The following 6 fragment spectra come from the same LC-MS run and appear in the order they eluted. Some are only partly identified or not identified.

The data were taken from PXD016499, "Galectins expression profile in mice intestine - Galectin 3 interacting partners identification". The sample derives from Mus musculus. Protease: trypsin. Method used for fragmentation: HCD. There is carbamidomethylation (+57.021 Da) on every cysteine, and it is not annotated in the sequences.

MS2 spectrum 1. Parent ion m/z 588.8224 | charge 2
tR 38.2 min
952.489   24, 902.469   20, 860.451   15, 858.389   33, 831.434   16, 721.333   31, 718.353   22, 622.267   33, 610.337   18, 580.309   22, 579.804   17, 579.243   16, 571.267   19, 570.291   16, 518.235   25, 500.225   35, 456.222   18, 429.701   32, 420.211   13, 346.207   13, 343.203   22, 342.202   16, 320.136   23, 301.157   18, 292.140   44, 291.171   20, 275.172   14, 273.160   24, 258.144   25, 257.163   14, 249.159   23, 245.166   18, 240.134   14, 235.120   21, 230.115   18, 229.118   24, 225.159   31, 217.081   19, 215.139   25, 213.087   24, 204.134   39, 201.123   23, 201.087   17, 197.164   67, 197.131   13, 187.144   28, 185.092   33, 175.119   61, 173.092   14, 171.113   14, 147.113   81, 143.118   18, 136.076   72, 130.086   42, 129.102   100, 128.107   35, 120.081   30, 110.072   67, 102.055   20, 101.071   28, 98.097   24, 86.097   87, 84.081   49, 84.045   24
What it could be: not identified

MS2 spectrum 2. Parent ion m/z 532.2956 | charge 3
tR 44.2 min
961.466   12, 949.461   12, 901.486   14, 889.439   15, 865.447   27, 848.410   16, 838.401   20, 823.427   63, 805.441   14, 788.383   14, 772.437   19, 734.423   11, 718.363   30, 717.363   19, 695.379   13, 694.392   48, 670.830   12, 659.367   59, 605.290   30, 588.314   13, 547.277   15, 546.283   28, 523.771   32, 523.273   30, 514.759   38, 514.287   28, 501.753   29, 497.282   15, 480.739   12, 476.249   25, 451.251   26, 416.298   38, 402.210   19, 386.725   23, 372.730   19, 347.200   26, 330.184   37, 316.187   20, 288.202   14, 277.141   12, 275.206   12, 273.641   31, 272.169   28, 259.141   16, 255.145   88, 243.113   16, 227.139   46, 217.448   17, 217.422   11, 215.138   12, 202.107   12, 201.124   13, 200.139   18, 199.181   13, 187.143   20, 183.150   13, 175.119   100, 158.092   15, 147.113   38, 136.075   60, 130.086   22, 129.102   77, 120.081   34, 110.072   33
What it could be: unidentified

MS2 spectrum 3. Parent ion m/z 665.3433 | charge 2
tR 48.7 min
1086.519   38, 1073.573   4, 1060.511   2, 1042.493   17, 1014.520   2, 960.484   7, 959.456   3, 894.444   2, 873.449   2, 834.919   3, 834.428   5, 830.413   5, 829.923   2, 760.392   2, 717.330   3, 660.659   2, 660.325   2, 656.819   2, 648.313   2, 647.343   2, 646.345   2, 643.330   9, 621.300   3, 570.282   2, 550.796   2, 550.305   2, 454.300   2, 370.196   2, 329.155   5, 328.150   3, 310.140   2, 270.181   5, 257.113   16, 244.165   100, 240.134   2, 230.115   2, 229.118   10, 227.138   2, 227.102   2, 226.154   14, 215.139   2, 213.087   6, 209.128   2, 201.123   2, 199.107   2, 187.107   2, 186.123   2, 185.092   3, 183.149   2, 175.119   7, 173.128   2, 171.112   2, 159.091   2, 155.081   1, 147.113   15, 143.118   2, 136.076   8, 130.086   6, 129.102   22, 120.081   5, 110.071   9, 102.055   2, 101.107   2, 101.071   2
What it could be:
1. (+26)-TEISFRPNDPK [85%]
Intensity explained: 66%
Protein match: Sodium/potassium-transporting ATPase subunit beta-1 (Atp1b1, P14094)
Location: 86-96
Annotated peaks:
101.107: imm(K)
102.055: imm(E)
120.081: imm(F)
129.102: y1-H2O
130.086: y1-NH3
147.113: y1
173.128: int IS-CO
185.092: int DP-CO
201.123: int IS
213.087: int DP
226.154: y2-H2O
227.138: y2-NH3
229.118: a2
244.165: y2
257.113: b2
370.196: b3
570.282: y5
760.392: b6
873.449: y7
960.484: y8
1073.573: y9
1086.519: b9

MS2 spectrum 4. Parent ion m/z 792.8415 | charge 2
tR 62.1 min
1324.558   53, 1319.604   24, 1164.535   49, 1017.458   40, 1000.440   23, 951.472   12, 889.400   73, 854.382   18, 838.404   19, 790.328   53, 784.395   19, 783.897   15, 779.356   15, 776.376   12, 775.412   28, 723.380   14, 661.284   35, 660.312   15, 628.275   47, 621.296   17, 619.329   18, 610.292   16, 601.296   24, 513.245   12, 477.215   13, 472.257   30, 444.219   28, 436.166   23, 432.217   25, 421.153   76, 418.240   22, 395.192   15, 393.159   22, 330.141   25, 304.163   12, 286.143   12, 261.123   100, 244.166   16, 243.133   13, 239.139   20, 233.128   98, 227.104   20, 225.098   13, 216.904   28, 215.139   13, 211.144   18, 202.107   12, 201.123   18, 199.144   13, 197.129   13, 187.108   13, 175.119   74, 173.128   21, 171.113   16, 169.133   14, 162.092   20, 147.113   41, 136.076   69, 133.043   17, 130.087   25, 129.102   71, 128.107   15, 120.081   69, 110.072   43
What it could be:
1. (+26)-YACFQVENDQER [85%]
Intensity explained: 50%
Protein match: SEC24 homolog C, COPII coat complex component (Sec24c, G3X972)
Location: 725-736
Annotated peaks:
120.081: imm(F)
133.043: imm(C(cam))
136.076: imm(Y)
162.092: a1
175.119: y1
233.128: a2
261.123: b2
304.163: y2
393.159: a3
421.153: b3
432.217: y3
436.166: int CFQ
661.284: y5
790.328: y6
889.400: y7
1000.440: y8-NH3
1017.458: y8
1164.535: y9
1324.558: y10

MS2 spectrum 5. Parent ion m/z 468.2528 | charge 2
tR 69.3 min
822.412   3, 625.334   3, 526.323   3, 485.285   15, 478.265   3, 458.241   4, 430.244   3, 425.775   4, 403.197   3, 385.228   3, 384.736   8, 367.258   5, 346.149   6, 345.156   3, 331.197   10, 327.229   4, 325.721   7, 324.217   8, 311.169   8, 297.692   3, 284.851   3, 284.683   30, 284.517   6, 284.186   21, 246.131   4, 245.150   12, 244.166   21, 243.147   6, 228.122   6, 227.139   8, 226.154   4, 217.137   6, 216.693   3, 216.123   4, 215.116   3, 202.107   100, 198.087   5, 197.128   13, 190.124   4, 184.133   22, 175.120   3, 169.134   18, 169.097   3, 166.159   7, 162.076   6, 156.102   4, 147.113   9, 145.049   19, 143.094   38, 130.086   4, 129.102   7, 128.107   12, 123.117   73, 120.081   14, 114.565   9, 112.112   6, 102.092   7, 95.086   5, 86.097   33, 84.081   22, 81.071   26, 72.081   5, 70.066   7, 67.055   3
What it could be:
1. (+26)-LGNFFSPK [65%]
Annotated peaks:
70.066: imm(P)
84.081: imm(K-NH3)
86.097: imm(L/I)
112.112: a1
120.081: imm(F)
129.102: y1-H2O
130.086: y1-NH3
147.113: y1
169.134: a2
197.128: b2
226.154: y2-H2O
227.139: y2-NH3
244.166: y2
311.169: b3
331.197: y3
430.244: a4
458.241: b4
478.265: y4
625.334: y5

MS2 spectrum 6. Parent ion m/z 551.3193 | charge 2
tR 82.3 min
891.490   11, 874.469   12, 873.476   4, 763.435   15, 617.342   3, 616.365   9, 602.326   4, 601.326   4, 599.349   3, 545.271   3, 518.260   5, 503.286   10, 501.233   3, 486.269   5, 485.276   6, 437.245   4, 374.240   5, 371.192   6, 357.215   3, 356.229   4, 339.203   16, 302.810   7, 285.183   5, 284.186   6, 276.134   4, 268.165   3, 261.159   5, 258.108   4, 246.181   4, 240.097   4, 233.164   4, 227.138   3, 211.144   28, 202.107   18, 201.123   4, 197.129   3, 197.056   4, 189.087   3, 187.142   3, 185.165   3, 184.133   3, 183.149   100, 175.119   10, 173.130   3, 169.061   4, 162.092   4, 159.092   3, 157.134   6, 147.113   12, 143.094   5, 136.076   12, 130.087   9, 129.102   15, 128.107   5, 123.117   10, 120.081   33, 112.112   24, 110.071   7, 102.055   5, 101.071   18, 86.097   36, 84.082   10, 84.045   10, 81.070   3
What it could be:
1. (+26)-ALQFLEQVK [85%]
Intensity explained: 70%
Protein match: T-complex protein 1 subunit zeta (Cct6a, P80317)
Location: 130-138
Annotated peaks:
84.045: imm(E-H2O)
84.082: imm(K-NH3)
86.097: imm(L/I)
101.071: imm(Q)
102.055: imm(E)
120.081: imm(F)
129.102: y1-H2O
130.087: y1-NH3
147.113: y1
183.149: a2
211.144: b2
233.164: int FL-CO
240.097: int EQ-H2O
246.181: y2
258.108: int EQ
261.159: int FL
276.134: int QF
339.203: b3
356.229: y3-H2O
357.215: y3-NH3
371.192: int LEQ
374.240: y3
437.245: y7-H2O^2+
485.276: y4-H2O
486.269: b4
503.286: y4
518.260: int QFLE
599.349: b5
616.365: y5
763.435: y6
873.476: y7-H2O
874.469: y7-NH3
891.490: y7